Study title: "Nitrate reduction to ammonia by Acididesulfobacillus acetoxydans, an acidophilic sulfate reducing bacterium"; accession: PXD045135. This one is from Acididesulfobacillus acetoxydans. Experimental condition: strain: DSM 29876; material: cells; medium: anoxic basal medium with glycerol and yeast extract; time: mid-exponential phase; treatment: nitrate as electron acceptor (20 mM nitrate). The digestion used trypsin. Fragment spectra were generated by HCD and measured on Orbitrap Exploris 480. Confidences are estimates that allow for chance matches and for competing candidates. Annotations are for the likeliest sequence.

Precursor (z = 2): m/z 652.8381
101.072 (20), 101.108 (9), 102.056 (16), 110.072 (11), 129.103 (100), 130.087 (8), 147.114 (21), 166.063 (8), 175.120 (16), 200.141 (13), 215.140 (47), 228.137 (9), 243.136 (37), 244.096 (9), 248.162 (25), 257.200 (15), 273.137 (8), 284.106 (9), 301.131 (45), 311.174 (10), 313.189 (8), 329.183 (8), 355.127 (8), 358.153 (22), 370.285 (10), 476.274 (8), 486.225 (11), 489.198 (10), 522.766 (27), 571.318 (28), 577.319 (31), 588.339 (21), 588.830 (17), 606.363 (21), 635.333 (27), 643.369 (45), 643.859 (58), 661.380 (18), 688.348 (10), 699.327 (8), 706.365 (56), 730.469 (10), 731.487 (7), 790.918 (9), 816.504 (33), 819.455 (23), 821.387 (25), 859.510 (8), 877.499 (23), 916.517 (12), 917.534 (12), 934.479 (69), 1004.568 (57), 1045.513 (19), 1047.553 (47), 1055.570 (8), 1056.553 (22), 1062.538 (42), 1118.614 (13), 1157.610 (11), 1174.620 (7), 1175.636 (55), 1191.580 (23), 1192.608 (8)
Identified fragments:
| m/z | ion |
|---|---|
| 147.114 | y1 +K |
| 248.162 | y2 +T |
| 476.274 | y4 +EV |
| 577.319 | y5 +T |
| 706.365 | y6 +E |
| 819.455 | y7 +I |
| 934.479 | y8 +D |
| 1062.538 | y9 +Q |
| 1191.580 | y10 +E |
| 243.136 | b2 +IE |
| 486.225 | b4 +QD |
| 129.103 | y1-H2O |
| 130.087 | y1-NH3 |
| 1045.513 | y9-NH3 |
| 522.766 | y9-H2O++ |
| 215.140 | a2 |
| 101.072 | imm Q |
| 101.108 | imm K |
| 102.056 | imm E |
Assignment: IEQDIETEVTK
Assignment confidence: 99%
Monoisotopic mass: 1303.6507 Da | Precursor mass error: +8.4 ppm | Matched intensity: 41% | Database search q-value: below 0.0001 | Protein's organism: Acididesulfobacillus acetoxydans | Observed mass: 1303.662 Da | Residues the ladder does not order: E8-V9
Another precursor seems to contribute: YHGMPLPSKFK, 2+, precursor 652.85. Ions: b2 301.131, b3 358.153, b4 489.198, y5 606.363, y7 816.504, y9 1004.568